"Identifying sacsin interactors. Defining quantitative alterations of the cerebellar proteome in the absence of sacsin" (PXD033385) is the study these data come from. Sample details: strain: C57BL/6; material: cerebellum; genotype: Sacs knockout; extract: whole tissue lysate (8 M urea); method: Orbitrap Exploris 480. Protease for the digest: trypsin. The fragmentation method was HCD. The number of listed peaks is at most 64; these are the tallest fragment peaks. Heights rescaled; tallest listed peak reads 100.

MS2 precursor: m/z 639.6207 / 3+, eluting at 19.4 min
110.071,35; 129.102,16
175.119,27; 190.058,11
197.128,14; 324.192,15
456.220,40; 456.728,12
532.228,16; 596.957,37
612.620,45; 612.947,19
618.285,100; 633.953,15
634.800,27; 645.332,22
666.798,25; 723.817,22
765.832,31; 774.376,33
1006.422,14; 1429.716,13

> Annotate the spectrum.
110.071 H immonium, 175.119 y(1), 197.128 a(2), 324.192 b(3), 456.220 y(7)++, 618.285 parent-CH4SO+++, 634.800 y(10)-CH4SO++, 645.332 y(5), 666.798 y(10)++, 723.817 y(11)++, 774.376 y(6), 1006.422 b(8)

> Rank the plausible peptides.
* [Gln->pyro-Glu]-QLVM[Oxidation]NHM[Oxidation]HHEDQQVR, 99%

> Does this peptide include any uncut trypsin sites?
Missed cleavages: none.

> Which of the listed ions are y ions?
y1, y5, y6, y7, y10 and y11.